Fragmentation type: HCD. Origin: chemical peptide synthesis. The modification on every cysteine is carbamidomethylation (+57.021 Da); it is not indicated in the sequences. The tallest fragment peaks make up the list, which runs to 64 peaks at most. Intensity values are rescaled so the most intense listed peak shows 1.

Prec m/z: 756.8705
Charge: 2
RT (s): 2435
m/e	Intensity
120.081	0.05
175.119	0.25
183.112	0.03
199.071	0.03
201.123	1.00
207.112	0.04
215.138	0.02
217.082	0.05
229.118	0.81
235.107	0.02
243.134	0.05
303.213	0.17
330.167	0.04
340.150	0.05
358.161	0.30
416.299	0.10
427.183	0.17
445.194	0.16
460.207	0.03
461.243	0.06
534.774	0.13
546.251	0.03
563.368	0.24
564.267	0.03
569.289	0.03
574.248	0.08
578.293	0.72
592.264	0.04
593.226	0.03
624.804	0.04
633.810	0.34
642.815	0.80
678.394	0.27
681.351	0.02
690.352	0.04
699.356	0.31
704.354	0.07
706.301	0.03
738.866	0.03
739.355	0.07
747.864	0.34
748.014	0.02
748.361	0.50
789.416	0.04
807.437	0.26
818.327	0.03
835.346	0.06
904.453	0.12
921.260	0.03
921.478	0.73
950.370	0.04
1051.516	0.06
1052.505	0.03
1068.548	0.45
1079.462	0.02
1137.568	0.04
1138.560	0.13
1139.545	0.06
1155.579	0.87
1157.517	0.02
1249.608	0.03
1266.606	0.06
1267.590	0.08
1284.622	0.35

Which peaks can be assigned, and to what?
{"y1+ +R": 175.12, "y2+ +K": 303.21, "y3+ +L": 416.30, "y4+ +F": 563.37, "y5+ +D": 678.39, "y6+ +E": 807.44, "y7+ +N": 921.48, "y7++": 461.24, "y8+ +F": 1068.55, "y8++": 534.77, "y9+ +S": 1155.58, "y9++": 578.29, "y10+ +E": 1284.62, "y10++": 642.82, "y11++ +L": 699.36, "b2+ +DL": 229.12, "b3+ +E": 358.16, "b4+ +S": 445.19, "b5+ +F": 592.26, "b6+ +N": 706.30, "b7+ +E": 835.35, "b8+ +D": 950.37, "y7-NH3+": 904.45, "y8-NH3+": 1051.52, "y9-H2O+": 1137.57, "y9-NH3+": 1138.56, "y9-H2O++": 569.29, "y10-H2O+": 1266.61, "y10-NH3+": 1267.59, "y10-H2O++": 633.81, "y11-H2O++": 690.35, "b3-H2O+": 340.15, "b4-H2O+": 427.18, "b5-H2O+": 574.25, "b7-NH3+": 818.33, "a2+": 201.12, "a3+": 330.17, "a5+": 564.27, "parent-H2O++": 747.86, "parent-NH3++": 748.36, "int(ES-H2O)": 199.07, "int(SF-CO)": 207.11, "int(LE-CO)": 215.14, "int(ES)": 217.08, "int(SF)": 235.11, "int(LE)": 243.13, "F immonium": 120.08}

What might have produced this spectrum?
DLESFNEDFLKR
How sure: confident
Alternatives: n/a

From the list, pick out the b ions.
b2, b3, b4, b5, b6, b7 and b8.